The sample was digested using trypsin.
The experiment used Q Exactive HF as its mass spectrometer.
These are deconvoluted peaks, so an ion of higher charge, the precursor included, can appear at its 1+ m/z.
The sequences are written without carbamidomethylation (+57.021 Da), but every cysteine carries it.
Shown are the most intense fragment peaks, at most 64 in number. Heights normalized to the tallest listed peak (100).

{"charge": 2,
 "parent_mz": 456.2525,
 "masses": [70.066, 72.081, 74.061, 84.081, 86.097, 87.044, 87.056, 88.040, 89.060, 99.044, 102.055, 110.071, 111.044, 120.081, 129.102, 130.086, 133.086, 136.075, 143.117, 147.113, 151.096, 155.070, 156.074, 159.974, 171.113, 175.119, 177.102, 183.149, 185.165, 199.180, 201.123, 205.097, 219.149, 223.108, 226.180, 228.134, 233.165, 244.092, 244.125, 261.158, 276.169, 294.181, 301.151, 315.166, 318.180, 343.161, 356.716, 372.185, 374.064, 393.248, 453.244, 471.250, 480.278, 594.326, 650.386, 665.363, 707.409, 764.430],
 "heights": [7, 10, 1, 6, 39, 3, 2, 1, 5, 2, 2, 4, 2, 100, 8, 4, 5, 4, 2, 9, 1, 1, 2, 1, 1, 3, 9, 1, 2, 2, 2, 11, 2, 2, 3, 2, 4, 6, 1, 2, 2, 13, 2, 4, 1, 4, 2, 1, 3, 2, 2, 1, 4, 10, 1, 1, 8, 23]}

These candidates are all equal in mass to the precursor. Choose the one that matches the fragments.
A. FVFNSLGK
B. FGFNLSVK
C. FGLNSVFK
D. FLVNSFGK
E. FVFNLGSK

Answer: C
The b and y ions that match come to 3 for A, 4 for B, 9 for C, 3 for D and 3 for E.

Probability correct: 99%
Peak assignments:
mz,ion
147.113,y1
294.181,y2
393.248,y3
480.278,y4
594.326,y5
707.409,y6
764.430,y7
205.097,b2
318.180,b3
129.102,y1-H2O
130.086,y1-NH3
276.169,y2-H2O
177.102,a2
143.117,internal-GL-CO
171.113,internal-GL
228.134,internal-LN
301.151,internal-NSV
315.166,internal-LNS
372.185,internal-GLNS
72.081,immonium V
84.081,immonium K-NH3
86.097,immonium L/I
87.056,immonium N
120.081,immonium F